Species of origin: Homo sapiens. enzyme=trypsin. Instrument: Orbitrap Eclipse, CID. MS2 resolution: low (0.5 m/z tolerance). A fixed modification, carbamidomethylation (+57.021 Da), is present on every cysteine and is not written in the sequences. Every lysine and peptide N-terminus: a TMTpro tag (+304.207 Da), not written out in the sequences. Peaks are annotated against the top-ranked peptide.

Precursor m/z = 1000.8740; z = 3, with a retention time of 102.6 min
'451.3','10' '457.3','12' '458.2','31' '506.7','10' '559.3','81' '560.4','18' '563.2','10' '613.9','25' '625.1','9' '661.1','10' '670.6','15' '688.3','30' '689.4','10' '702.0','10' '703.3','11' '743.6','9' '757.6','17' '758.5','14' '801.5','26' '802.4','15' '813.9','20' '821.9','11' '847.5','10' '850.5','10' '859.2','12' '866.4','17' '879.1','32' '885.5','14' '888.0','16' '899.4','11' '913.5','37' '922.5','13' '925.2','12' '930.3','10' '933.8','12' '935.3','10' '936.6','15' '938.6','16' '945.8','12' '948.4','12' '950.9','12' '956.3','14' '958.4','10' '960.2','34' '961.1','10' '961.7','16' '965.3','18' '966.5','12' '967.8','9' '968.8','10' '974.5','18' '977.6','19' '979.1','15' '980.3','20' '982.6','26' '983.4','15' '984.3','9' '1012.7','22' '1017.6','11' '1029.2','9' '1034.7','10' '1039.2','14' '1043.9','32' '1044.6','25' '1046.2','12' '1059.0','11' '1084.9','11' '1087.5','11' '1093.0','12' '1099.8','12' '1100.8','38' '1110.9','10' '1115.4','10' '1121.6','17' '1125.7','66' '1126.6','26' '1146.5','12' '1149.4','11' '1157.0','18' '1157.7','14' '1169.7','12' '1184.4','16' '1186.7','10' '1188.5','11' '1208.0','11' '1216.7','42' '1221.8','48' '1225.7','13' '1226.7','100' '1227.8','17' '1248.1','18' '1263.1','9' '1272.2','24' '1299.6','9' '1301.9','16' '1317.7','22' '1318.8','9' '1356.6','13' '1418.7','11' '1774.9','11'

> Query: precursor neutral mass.
Applying (m/z − 1.00728) × 3 yields 2999.600 Da.

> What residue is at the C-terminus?
It is arginine (R).

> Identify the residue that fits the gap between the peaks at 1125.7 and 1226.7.
Difference 101.0, in line with threonine (T) (residue mass 101.0).

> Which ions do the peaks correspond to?
458.2 [y3], 559.3 [y4], 688.3 [y5], 689.4 [y5+i], 703.3 [b4], 801.5 [y6], 802.4 [y6+i], 879.1 [y16-H2O²⁺], 888.0 [y16²⁺], 913.5 [b6], 938.6 [y17²⁺], 1043.9 [b18²⁺], 1100.8 [b19²⁺], 1125.7 [b8], 1126.6 [b8+i], 1186.7 [y10], 1221.8 [b21²⁺], 1226.7 [b9], 1227.8 [b9+i], 1272.2 [b22²⁺], 1299.6 [y11], 1356.6 [y12], 1774.9 [y16]

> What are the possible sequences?
GEPDPIVLTPGTYGLSNALLETPWR
Conf.: 99%

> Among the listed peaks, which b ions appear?
b4, b6, b8, b9, b18, b19, b21 and b22.

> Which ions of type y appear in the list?
y3, y4, y5, y6, y10, y11, y12, y16 and y17.

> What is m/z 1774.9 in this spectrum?
m/z 1774.9 = y16; the last 16 residues (PGTYGLSNALLETPWR), charge 1+.